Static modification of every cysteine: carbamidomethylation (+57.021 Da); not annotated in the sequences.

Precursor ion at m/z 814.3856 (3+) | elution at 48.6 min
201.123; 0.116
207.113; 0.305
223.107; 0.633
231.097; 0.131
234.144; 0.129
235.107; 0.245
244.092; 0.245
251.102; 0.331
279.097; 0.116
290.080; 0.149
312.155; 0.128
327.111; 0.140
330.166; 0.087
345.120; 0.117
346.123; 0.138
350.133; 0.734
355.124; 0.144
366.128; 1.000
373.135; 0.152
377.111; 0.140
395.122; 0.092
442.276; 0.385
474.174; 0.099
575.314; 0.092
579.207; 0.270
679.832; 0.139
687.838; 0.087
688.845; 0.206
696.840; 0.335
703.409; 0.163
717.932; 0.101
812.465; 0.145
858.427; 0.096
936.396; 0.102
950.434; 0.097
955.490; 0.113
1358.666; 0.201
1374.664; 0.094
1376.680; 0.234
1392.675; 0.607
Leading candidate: YADLTEDQLP[Oxidation]SCESLKDTIAR
Est. probability: 0.35
What each peak is: y5 575.314, y6 703.409, y12 1392.675, y12^2+ 696.840, b2 235.107, b3 350.133, b8 936.396, y4-H2O 442.276, y12-H2O 1374.664, y12-H2O^2+ 687.838, a2 207.113, internal-DLT-H2O 312.155, internal-DLT 330.166, internal-TED 346.123, internal-EDQ-H2O 355.124, internal-EDQ 373.135, internal-SCE 377.111

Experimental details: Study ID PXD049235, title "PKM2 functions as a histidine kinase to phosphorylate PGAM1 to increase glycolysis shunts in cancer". This one is from Homo sapiens. Recorded for this sample: strain: A549; material: cells; extract: PGAM1 immunoprecipitate, in-gel digest. enzyme=trypsin. Acquisition: HCD on Q Exactive HF.